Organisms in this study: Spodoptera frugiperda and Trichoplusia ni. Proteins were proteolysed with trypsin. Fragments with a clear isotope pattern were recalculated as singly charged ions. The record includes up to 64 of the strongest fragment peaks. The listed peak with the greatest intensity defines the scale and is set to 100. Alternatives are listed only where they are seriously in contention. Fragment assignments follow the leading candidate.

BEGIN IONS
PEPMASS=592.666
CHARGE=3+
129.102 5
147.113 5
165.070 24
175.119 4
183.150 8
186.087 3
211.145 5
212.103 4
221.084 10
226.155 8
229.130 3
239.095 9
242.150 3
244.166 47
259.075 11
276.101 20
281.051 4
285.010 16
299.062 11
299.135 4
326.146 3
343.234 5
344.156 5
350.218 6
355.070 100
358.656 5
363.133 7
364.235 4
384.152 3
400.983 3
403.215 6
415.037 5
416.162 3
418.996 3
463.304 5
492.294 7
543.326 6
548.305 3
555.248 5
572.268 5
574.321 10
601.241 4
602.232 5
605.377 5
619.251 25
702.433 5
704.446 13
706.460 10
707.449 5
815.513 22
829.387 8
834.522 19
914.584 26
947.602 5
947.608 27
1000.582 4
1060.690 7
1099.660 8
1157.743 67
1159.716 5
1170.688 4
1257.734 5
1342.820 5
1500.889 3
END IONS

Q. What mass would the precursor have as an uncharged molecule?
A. The calculation (m/z − 1.00728) × 3 returns 1774.976 Da.

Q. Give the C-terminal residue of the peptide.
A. Lysine (K)

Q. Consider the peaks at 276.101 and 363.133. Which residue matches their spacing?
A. Observed difference: 87.032. Matching residue: serine (S). Residue mass: 87.032.

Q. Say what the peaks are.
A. 147.113 (y1), 244.166 (y2), 343.234 (y3), 706.460 (y6), 834.522 (y7), 947.602 (y8), 1060.690 (y9), 1157.743 (y10), 1342.820 (y13), 1500.889 (y15), 276.101 (b2), 363.133 (b3), 619.251 (b7), 829.387 (b9), 129.102 (y1-H2O), 226.155 (y2-H2O), 212.103 (b2-CH4SO), 259.075 (b2-NH3), 299.135 (b3-CH4SO), 416.162 (b4-H2O), 601.241 (b7-H2O), 186.087 (internal-AGG), 344.156 (internal-QSAG), 350.218 (internal-HLV), 364.235 (internal-LHL), 463.304 (internal-LHLV), 492.294 (internal-IQLH), 702.433 (internal-PIIQLH)

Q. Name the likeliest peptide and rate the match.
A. M(ox)QSAGGAPIIQLHLVPK (prob. 99%)

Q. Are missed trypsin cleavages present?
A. None present.